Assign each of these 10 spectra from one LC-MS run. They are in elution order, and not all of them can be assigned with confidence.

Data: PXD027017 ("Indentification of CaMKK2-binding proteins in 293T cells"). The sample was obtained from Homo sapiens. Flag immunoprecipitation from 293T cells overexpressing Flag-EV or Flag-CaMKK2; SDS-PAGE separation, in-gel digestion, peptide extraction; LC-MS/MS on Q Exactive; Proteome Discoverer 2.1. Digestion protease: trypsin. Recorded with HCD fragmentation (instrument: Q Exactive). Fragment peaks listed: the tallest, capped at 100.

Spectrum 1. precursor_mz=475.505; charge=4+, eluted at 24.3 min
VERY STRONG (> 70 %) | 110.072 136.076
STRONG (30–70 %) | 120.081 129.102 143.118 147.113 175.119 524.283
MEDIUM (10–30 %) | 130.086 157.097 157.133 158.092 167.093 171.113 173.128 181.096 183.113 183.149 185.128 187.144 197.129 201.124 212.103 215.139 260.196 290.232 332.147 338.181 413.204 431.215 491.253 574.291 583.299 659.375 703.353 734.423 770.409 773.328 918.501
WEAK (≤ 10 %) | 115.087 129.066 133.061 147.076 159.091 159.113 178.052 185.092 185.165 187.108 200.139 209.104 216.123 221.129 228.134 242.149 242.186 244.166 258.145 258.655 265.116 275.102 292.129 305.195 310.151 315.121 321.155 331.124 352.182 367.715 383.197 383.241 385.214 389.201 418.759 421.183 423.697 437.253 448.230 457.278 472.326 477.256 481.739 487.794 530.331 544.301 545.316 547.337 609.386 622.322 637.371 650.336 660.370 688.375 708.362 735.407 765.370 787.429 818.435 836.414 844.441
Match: HH(+57.02)VLQTAHPSPLSVYR - 35%; else H(+57.02)HVLQTAHPSPLSVYR - 30%; else (+57.02)-HHVLQTAHPSPLSVYR - 10%
Peak annotations (best match): imm(H) (110.07) | imm(Y) (136.08) | y1-17 (158.09) | y1 (175.12) | int(TAH) (310.15) | y2-17 (321.16) | b2 (332.15) | y2 (338.18) | y6^2 (367.72) | b10^3 (389.20) | b3-18 (413.20) | b3 (431.22) | y3 (437.25) | b8^2 (491.25) | y4 (524.28) | b4 (544.30) | b10-18^2 (574.29) | b10^2 (583.30) | y5 (637.37) | b12^2 (688.38) | y6 (734.42) | b7 (844.44) | y8 (918.50)

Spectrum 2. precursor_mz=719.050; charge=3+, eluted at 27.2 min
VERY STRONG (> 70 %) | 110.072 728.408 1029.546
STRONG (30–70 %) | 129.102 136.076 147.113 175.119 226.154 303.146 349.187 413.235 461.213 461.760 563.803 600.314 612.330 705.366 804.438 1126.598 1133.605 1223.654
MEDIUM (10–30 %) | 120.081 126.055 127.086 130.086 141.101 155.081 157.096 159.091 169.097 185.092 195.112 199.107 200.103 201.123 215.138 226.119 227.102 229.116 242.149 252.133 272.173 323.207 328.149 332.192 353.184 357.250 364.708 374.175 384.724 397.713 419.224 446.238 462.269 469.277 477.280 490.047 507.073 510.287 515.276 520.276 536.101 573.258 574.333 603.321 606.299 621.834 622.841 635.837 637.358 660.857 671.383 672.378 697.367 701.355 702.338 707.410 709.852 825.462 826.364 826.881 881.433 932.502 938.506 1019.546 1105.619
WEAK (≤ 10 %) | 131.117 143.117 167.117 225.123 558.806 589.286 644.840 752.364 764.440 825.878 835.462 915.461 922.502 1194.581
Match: not identified

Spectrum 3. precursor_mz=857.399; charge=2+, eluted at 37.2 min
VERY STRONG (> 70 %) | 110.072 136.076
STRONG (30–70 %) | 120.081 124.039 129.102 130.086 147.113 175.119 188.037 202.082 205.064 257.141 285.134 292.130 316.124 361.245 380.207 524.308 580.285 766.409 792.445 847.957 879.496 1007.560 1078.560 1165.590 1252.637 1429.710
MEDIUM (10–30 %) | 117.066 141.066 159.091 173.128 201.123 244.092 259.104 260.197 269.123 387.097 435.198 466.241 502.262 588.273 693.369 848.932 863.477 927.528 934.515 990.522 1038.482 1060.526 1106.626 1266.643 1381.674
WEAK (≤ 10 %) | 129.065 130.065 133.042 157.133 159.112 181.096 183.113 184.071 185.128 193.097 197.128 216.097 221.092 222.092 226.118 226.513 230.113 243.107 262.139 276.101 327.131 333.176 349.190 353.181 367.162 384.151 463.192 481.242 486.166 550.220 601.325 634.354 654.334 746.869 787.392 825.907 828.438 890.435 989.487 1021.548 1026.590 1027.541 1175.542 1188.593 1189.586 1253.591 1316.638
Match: GM(+15.99)QDC(+57.02)VQLNQYTLK - 99%
Formula: C71H116N20O25S2
Stretches of unproven order: G1-M2, N9-Q10
Peak annotations: y1-18 (129.10) | y1-17 (130.09) | imm(C(cam)) (133.04) | imm(Y) (136.08) | b2-64 (141.07) | y1 (147.11) | b2 (205.06) | y2 (260.20) | b3-64 (269.12) | y3 (361.25) | b4-64 (384.15) | y4 (524.31) | y5-18 (634.35) | y12-17^2 (746.87) | y6 (766.41) | y7 (879.50) | y8-17 (990.52) | y8 (1007.56) | y9 (1106.63) | y10 (1266.64) | y11 (1381.67)

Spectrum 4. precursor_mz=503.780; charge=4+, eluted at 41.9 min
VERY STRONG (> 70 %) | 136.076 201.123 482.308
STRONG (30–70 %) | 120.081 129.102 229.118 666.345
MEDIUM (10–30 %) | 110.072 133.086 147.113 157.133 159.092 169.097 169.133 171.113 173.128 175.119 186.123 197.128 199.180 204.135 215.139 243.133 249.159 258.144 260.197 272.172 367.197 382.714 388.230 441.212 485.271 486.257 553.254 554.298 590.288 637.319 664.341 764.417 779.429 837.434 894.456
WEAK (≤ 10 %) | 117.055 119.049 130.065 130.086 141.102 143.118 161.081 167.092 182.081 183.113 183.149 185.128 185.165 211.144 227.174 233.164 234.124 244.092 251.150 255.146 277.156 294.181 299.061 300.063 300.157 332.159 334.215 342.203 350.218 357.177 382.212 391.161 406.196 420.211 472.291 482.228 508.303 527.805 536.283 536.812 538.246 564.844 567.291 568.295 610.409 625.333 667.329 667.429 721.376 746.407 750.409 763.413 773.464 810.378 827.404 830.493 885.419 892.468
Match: VLHGEQYLELYK(+57.02)PLPR - 85%
Formula: C94H146N24O25
Stretches of unproven order: V1-H3, G4-E5, P13-L14
Peak annotations: imm(H) (110.07) | imm(Y) (136.08) | y1 (175.12) | a2 (185.17) | y2-17 (255.15) | y2 (272.17) | y5^2 (334.22) | b3 (350.22) | int(YLE) (406.20) | y7^2 (472.29) | y4 (482.31) | y8-18^2 (527.81) | b5 (536.28) | y8^2 (536.81) | b6 (664.34) | y5 (667.43) | b7-17 (810.38) | b7 (827.40) | y6 (830.49)

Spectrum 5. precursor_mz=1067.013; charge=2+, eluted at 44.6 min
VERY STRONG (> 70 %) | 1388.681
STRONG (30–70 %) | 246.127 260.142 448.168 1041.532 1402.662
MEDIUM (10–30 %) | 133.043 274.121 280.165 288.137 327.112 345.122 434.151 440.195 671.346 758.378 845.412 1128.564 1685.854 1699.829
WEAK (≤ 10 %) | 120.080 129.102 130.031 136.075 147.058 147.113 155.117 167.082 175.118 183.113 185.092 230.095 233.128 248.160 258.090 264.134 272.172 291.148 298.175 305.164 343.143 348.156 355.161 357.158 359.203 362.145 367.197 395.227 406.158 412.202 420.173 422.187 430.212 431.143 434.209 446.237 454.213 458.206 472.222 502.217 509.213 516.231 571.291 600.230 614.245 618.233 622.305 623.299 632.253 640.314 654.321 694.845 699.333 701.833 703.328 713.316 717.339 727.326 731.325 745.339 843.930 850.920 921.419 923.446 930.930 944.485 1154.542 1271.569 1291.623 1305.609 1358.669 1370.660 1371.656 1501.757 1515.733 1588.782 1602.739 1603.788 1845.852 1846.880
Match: C(+71.04)IC(+57.02)PSLPYSPVSSPQSSPR - 70%
Peak annotations: imm(C(cam)) (133.04) | imm(Y) (136.08) | a1 (147.06) | int(PS-18) (167.08) | y1 (175.12) | int(PS) (185.09) | int(C(+57.02)P-28) (230.10) | int(IC(+57.02)-28) (246.13) | int(C(+57.02)P) (258.09) | a2 (260.14) | y2 (272.17) | int(IC(+57.02)) (274.12) | int(PSL-18) (280.17) | b2 (288.14) | int(PSL) (298.18) | int(C(+57.02)PS-18) (327.11) | int(C(+57.02)PS) (345.12) | int(PYS) (348.16) | y3 (359.20) | int(PSLP) (395.23) | a3 (420.17) | y4 (446.24) | b3 (448.17) | int(IC(+57.02)PS) (458.21) | b5-18 (614.25) | b5 (632.25) | y6-17 (654.32) | y6 (671.35) | y13^2 (694.85) | a6 (717.34) | b6-18 (727.33) | b6 (745.34) | y7 (758.38) | y8 (845.41) | y17^2 (923.45) | y9 (944.49) | y10 (1041.53) | y11 (1128.56) | y12 (1291.62) | y13-18 (1370.66) | y13-17 (1371.66) | y13 (1388.68) | y14 (1501.76) | y15 (1588.78) | y16 (1685.85)

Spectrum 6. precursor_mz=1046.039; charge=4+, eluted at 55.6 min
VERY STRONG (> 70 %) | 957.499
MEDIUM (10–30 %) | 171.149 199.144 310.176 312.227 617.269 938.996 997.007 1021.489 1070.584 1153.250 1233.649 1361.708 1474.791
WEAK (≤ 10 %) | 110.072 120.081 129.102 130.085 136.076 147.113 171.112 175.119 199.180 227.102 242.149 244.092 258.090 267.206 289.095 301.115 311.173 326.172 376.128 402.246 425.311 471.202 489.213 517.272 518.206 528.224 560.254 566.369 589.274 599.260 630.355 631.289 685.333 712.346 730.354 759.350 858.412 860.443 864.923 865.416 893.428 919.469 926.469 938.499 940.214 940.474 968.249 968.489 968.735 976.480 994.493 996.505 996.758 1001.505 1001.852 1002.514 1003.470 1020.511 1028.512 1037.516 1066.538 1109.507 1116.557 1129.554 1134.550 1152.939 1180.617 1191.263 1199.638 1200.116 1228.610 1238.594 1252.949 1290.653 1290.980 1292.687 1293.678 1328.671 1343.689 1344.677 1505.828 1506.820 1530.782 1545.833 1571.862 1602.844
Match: VVILGQDPYH(+57.02)GPNQAHGLC(+57.02)FSVQRPVPPPPSLENIYK - 10%; else VVILGQDPYHGPNQAH(+57.02)GLC(+57.02)FSVQRPVPPPPSLENIYK - 10%; else VVILGQDPYHGPNQAHGLC(+57.02)FSVQRPVPPPPSLE(+57.02)NIYK - 10%; else VVILGQD(+57.02)PYHGPNQAHGLC(+57.02)FSVQRPVPPPPSLENIYK - 5%
Peak annotations (best match): imm(H) (110.07) | imm(F) (120.08) | y1-18 (129.10) | y1-17 (130.09) | imm(Y) (136.08) | y1 (147.11) | a2 (171.15) | b2 (199.14) | y2 (310.18) | b3 (312.23) | b4 (425.31) | b18-18^2 (968.49) | b26^3 (976.48) | y35^4 (996.51) | y35^4 13C (996.76) | y35^4 13C2 (997.01) | y27^3 (1001.51) | y31^3 (1191.26) | y21^2 (1199.64) | y33^3 (1252.95) | y34^3 (1290.65) | y34^3 13C (1290.98)

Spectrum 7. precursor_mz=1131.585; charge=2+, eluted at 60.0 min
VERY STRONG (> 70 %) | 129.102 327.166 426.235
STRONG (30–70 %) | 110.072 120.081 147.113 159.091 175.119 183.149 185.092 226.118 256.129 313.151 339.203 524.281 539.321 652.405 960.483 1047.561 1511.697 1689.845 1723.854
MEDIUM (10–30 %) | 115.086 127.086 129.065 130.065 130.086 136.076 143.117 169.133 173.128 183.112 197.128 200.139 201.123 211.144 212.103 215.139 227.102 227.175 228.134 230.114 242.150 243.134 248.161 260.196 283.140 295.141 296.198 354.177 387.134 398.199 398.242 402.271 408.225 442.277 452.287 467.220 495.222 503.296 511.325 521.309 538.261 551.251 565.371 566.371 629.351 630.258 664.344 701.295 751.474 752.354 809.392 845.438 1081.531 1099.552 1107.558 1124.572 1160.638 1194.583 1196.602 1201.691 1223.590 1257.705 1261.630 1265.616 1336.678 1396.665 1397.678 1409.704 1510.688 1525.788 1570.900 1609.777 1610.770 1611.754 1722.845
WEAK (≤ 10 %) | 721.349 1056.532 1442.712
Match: SPQLILVNMASFPEC(+57.02)TAAAIK with an M+1 precursor - 55%; else SPQLILVN(+0.98)MASFPEC(+57.02)TAAAIK - 30%
Peak annotations (best match): imm(F) (120.08) | y1-18 (129.10) | y1-17 (130.09) | y1 (147.11) | b2 (185.09) | y2 (260.20) | b3-18 (295.14) | b3 (313.15) | int(PQL) (339.20) | int(PEC(+57.02)) (387.13) | a4 (398.24) | y4 (402.27) | b4-18 (408.23) | b4 (426.24) | int(PQLI) (452.29) | a5 (511.33) | b5-18 (521.31) | b5 (539.32) | int(PQLIL) (565.37) | int(PQLIL) 13C (566.37) | int(PEC(+57.02)TAA) (630.26) | b6 (652.41) | b7 (751.47) | y9 (960.48) | y10 (1107.56) | y11 (1194.58) | y12 (1265.62) | y13 (1396.67) | y13 13C (1397.68) | y14 (1510.69) | y14 13C (1511.70) | y15 (1609.78) | y15 13C (1610.77) | y16 (1722.85) | y16 13C (1723.85)

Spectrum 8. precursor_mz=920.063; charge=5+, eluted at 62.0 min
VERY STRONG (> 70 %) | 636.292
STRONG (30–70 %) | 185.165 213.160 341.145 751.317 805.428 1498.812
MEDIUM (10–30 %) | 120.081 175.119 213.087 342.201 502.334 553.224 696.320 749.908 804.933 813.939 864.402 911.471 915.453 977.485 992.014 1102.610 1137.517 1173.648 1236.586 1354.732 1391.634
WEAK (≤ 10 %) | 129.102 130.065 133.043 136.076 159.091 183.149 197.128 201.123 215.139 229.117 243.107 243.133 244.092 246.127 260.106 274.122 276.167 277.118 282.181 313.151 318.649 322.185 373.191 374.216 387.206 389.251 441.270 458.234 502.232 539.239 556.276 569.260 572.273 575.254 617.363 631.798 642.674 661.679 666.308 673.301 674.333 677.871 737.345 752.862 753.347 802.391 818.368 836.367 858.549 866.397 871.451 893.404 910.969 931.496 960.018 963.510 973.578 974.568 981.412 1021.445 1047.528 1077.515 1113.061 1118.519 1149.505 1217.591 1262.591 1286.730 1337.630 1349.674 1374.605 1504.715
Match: LVEVLDDPNEDHLYMVFELVNQGPVM(+15.99)EVPTLKPLSEDQAR with an M+1 precursor - 85%; else LVEVLDDPN(+0.98)EDHLYMVFELVNQGPVM(+15.99)EVPTLKPLSEDQAR - 5%
Formula: C203H320N50O67S2
Stretches of unproven order: L1-V2, L5-V20, N21-Q22, P24-V28, P29-K32, P33-D37, Q38-A39
Peak annotations (best match): imm(F) (120.08) | imm(Y) (136.08) | y1 (175.12) | a2 (185.17) | b2 (213.16) | int(PNE) (341.15) | b3 (342.20) | y3 (374.22) | b4 (441.27) | y8^2 (458.23) | int(PVM(+15.99)EV) (572.27) | y17^3 (642.67) | y18^3 (661.68) | y12^2 (677.87) | y8 (915.45) | y18-64^2 (960.02) | y17^2 (963.51) | b9-18 (977.49) | y18^2 (992.01) | y19-17^2 (1047.53) | y20^2 (1113.06) | y12 (1354.73)

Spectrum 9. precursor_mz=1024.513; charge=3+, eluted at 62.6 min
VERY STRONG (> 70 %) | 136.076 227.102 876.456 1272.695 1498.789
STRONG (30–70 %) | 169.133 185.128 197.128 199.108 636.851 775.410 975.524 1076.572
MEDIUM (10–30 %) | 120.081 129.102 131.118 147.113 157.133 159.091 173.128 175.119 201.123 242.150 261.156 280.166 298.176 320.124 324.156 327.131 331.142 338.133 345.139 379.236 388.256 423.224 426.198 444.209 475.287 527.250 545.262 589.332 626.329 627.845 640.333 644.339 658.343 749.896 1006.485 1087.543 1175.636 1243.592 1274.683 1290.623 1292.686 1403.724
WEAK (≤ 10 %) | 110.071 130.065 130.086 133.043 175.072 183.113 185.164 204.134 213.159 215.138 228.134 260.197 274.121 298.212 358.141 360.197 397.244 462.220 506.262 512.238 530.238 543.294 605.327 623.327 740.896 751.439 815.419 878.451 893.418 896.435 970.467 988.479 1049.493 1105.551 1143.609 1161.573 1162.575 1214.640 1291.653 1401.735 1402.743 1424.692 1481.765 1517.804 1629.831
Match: LALC(+57.02)GTVLDHLVGEETM(+15.99)ADYLLYTLNK with an M+3 precursor - 60%
Peak annotations: imm(H) (110.07) | y1-18 (129.10) | y1-17 (130.09) | imm(C(cam)) (133.04) | imm(Y) (136.08) | y1 (147.11) | a2 (157.13) | b2 (185.13) | y2 (261.16) | b3 (298.21) | y4 (475.29) | y6 (751.44) | b12-18 (1274.68)

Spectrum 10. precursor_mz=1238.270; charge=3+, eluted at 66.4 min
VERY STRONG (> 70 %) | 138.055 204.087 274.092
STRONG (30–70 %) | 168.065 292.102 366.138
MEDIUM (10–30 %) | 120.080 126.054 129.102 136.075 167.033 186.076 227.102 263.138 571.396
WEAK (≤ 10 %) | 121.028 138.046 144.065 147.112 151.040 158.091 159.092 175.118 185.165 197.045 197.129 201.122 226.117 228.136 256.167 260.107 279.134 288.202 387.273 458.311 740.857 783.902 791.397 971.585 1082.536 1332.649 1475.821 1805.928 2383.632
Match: VC(+57.02)NATGC(+57.02)SDFNLIVQN(+0.98)LEAENYNIESAIIAVLR with an M+1 precursor - 20%; else VC(+57.02)NATGC(+57.02)SDFN(+0.98)LIVQNLEAENYNIESAIIAVLR with an M+1 precursor - 20%; else VC(+57.02)N(+0.98)ATGC(+57.02)SDFNLIVQNLEAENYNIESAIIAVLR with an M+1 precursor - 15%; else VC(+57.02)NATGC(+57.02)SDFNLIVQNLEAENYN(+0.98)IESAIIAVLR with an M+1 precursor - 10%
Peak annotations (best match): imm(F) (120.08) | imm(Y) (136.08) | y1-17 (158.09) | y1 (175.12) | b2 (260.11) | y2 (288.20) | y3 (387.27) | y4 (458.31) | y5 (571.40) | y9 (971.59) | y13 (1475.82)